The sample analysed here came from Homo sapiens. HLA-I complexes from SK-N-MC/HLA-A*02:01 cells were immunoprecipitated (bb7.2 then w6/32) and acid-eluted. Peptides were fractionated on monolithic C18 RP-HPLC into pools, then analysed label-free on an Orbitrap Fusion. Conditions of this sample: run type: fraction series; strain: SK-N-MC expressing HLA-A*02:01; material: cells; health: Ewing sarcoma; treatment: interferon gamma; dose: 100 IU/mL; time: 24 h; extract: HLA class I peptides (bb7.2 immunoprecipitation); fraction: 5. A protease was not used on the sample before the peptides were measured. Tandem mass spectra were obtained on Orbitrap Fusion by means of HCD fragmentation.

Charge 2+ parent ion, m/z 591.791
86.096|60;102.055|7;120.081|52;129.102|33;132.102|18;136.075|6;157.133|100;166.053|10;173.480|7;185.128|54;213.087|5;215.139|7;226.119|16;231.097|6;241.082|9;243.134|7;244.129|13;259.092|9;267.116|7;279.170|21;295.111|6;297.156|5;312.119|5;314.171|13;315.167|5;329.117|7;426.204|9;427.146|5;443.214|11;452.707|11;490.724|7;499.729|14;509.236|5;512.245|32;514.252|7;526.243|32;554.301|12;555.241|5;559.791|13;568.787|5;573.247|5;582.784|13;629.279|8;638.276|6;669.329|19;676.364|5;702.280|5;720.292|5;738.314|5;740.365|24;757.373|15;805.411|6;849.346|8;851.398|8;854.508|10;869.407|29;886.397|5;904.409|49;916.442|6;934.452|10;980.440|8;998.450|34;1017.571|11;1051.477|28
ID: ALEEADKM[+15.9949]FL
Chance of being right: 99%
PTMs: oxidation on M8
Bonds covered: 8 of 9
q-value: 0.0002
Source protein: EP300-interacting inhibitor of differentiation 1 (EID1, Q9Y6B2)
Protein positions: 127-136
Neutral mass: 1181.567 Da
Peak identities: 86.096 imm(L/I) | 102.055 imm(E) | 120.081 imm(F) | 132.102 y(1) | 157.133 a(2) | 185.128 b(2) | 215.139 LE-CO internal | 231.097 EE-CO internal | 241.082 EE-H2O internal | 243.134 LE internal | 244.129 DK internal | 259.092 EE internal | 267.116 M[+15.9949]F-CO internal | 279.170 y(2) | 295.111 M[+15.9949]F internal | 314.171 b(3) | 315.167 ADK internal | 426.204 y(3) | 443.214 b(4) | 452.707 b(8)++ | 490.724 y(8)-H2O++ | 499.729 y(8)++ | 514.252 b(5) | 526.243 b(9)++ | 554.301 y(4) | 559.791 parent-CH4SO++ | 582.784 parent-H2O++ | 629.279 b(6) | 669.329 y(5) | 676.364 y(6)-CH4SO | 740.365 y(6) | 757.373 b(7) | 805.411 y(7)-CH4SO | 851.398 y(7)-H2O | 869.407 y(7) | 886.397 b(8)-H2O | 904.409 b(8) | 934.452 y(8)-CH4SO | 980.440 y(8)-H2O | 998.450 y(8) | 1051.477 b(9)